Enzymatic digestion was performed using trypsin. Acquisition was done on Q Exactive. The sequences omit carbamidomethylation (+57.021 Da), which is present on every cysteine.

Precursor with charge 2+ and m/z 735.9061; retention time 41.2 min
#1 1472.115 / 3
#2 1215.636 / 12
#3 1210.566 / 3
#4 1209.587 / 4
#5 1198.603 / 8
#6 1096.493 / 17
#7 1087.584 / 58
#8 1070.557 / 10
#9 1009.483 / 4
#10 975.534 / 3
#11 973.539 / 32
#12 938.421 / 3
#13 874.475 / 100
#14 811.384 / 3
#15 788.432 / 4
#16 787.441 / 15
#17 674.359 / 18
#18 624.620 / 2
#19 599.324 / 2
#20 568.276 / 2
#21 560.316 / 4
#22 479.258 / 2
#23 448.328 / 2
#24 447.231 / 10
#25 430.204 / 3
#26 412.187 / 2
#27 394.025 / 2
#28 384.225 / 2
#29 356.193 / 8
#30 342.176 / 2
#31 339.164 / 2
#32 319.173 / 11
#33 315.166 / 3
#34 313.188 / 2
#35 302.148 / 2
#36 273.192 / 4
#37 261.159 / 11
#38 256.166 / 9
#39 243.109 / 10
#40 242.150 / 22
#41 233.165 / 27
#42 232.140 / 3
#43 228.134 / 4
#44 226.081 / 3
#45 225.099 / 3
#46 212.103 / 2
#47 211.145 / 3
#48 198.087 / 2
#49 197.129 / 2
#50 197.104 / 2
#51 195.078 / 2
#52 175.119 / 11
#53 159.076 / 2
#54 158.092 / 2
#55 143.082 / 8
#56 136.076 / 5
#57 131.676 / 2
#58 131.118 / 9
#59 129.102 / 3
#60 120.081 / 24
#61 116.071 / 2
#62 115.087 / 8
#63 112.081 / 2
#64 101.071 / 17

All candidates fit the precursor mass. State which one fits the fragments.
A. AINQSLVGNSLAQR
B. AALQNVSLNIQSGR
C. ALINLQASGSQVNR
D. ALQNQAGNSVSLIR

The answer is B, AALQNVSLNIQSGR.

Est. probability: 99%
Ions assigned:
175.119,y1
232.140,y2
319.173,y3
447.231,y4
560.316,y5
674.359,y6
787.441,y7
874.475,y8
973.539,y9
1087.584,y10
1215.636,y11
143.082,b2
256.166,b3
384.225,b4
158.092,y1-NH3
302.148,y3-NH3
430.204,y4-NH3
1070.557,y10-NH3
599.324,y11-H2O^2
115.087,a2
228.134,int LN
242.150,int LQ
243.109,int QN
313.188,int ALQ
315.166,int SLN
342.176,int QNV
356.193,int LQN
101.071,Imm-Q